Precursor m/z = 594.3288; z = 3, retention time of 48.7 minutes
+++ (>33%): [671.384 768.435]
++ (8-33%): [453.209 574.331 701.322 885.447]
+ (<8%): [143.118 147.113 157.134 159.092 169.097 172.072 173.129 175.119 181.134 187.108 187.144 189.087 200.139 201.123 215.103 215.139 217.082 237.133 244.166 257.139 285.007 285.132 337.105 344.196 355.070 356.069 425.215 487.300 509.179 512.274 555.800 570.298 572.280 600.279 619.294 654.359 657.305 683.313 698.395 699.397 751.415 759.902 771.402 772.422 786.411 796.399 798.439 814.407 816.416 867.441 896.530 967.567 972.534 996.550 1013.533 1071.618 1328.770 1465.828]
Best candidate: SEVHFTLAKPPSVVNR
Confidence: 0.99
PTMs: none
Error: +0.8 ppm
Bond coverage: 12 of 15
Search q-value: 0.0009
Species: Homo sapiens
Observed mass: 1779.965 Da
Ion assignments:
int SV-H2O	169.097
y(1)+	175.119
int SV	187.108
int TL-CO	187.144
a(2)+	189.087
int AK	200.139
int TL	215.139
b(2)+	217.082
int VH	237.133
int HF-CO	257.139
int HF	285.132
a(4)+	425.215
b(4)+	453.209
y(4)+	487.300
b(10)++	555.800
a(5)+	572.280
y(5)+	574.331
b(5)+	600.279
y(6)-NH3+	654.359
y(6)+	671.384
b(6)-H2O+	683.313
b(6)+	701.322
y(7)-NH3+	751.415
y(7)+	768.435
a(7)+	786.411
b(7)-H2O+	796.399
b(7)+	814.407
b(8)-H2O+	867.441
b(8)+	885.447
y(8)+	896.530
y(9)+	967.567
b(9)+	1013.533
y(12)+	1328.770
y(13)+	1465.828

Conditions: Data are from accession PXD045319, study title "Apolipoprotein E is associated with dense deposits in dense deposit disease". This sample is of Homo sapiens origin. The study compares the glomerular proteome of two forms of C3 glomerulopathy, dense deposit disease and C3 glomerulonephritis, to explain why deposits appear dense only in dense deposit disease. Glomeruli were laser-microdissected from kidney biopsies of patient cases and controls and analysed by label-free LC-MS/MS. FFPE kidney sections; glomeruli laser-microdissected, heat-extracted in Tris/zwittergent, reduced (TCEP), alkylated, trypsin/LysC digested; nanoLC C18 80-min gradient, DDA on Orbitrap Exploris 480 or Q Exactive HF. The sample: material: laser-microdissected glomeruli (FFPE kidney biopsy); clinical group: C3 glomerulonephritis. The proteins had been digested by trypsin.